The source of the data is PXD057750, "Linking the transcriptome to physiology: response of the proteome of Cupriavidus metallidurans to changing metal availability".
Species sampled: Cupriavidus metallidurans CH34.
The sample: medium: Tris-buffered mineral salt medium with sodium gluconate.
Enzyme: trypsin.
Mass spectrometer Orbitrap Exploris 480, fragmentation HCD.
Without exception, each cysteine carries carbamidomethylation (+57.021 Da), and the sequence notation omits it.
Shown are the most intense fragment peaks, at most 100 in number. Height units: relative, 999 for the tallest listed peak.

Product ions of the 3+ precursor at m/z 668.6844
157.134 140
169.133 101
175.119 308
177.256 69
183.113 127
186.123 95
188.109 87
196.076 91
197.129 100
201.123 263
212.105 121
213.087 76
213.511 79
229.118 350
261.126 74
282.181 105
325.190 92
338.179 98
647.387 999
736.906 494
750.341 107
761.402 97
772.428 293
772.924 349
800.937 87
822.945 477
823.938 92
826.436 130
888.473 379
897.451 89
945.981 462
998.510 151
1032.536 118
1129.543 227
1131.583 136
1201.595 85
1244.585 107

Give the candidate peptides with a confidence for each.
IDMTAPNIVMRDPVLYR
Reliability: almost certain

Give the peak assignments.
- PV-28 internal, 169.133
- y1, 175.119
- PV internal, 197.129
- a2, 201.123
- PN internal, 212.105
- DP internal, 213.087
- b2, 229.118
- PNI internal, 325.190
- y2, 338.179
- y5, 647.387
- y12^2, 736.906
- y13^2, 772.428
- y13^2 iso1, 772.924
- y14^2, 822.945
- y15^2, 888.473
- y16^2, 945.981
- y8-17, 1032.536

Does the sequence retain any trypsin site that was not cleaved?
Missed sites: 1, after R11.

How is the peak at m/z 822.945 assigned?
The signal at m/z 822.945 is annotated y14^2: the last 14 residues (TAPNIVMRDPVLYR), charge 2+.

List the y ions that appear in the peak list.
y1, y2, y5, y12, y13, y14, y15 and y16.